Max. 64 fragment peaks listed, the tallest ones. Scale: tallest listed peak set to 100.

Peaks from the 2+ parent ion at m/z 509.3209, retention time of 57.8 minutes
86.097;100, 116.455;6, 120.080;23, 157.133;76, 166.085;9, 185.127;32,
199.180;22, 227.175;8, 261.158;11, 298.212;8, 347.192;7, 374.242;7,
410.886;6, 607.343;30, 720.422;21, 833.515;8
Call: ALLIFLAEK (0.99)
Molecular formula: C50H84N10O12; Monoisotopic mass: 1016.6270 Da; Error: +0.2 ppm; Cleavages seen: 4 of 8; Neutral mass: 1016.627 Da
Fragment matches:
86.097;100 <imm(L/I)>, 116.455;6 <unknown>, 120.080;23 <imm(F)>, 157.133;76 <a2>, 166.085;9 <unknown>, 185.127;32 <b2>,
199.180;22 <int LL-CO>, 227.175;8 <int LL>, 261.158;11 <int IF>, 298.212;8 <b3>, 347.192;7 <y3>, 374.242;7 <int LIF>,
410.886;6 <unknown>, 607.343;30 <y5>, 720.422;21 <y6>, 833.515;8 <y7>

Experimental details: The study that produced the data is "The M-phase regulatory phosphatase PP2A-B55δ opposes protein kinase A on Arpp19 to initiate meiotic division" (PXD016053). The specimen is from Xenopus laevis. The proteins were cleaved with trypsin. Instrument | Q Exactive Plus.